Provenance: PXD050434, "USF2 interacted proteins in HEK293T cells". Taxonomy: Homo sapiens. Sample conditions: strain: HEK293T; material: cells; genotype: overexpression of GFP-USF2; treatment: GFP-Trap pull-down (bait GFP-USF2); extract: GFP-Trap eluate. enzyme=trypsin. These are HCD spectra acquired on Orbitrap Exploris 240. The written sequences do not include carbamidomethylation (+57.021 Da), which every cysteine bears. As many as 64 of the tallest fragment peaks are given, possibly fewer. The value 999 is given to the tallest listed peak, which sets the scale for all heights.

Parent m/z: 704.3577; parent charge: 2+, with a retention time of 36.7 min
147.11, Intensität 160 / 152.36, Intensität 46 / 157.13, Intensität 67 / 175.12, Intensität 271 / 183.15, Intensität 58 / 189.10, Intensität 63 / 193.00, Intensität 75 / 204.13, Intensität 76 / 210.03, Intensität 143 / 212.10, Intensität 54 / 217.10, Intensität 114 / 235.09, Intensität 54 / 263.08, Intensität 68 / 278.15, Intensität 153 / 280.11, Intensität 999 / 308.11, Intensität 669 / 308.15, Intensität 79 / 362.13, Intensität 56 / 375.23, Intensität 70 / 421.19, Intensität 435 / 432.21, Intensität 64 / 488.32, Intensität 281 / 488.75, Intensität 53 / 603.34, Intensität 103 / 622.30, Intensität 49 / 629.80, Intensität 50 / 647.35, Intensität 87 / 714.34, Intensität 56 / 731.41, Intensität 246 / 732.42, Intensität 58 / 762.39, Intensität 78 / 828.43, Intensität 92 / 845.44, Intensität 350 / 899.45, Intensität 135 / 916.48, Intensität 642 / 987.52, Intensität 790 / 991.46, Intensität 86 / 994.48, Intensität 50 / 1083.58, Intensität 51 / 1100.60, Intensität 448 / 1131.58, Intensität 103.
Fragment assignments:
m/z 175.12: y1
m/z 280.11: a2
m/z 308.11: b2
m/z 375.23: y3
m/z 421.19: b3
m/z 488.32: y4
m/z 603.34: y5
m/z 731.41: y7
m/z 828.43: y8-NH3
m/z 845.44: y8
m/z 899.45: y9-NH3
m/z 916.48: y9
m/z 987.52: y10
m/z 1083.58: y11-NH3
m/z 1100.60: y11
Proposed peptide: CFLAANGADLSIR (99%)
PTMs: only the fixed ones | Formula: C60H98N18O19S | Mass error: +2.3 ppm | Cleavages seen: 9 of 12 | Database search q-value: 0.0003 | Protein: E3 ubiquitin-protein ligase MIB1 (MIB1, Q86YT6) | Position in protein: 757-769 | Termini: one end was not made by the enzyme | Residues whose order the peaks leave open: C1-F2, G7-A8, S11-I12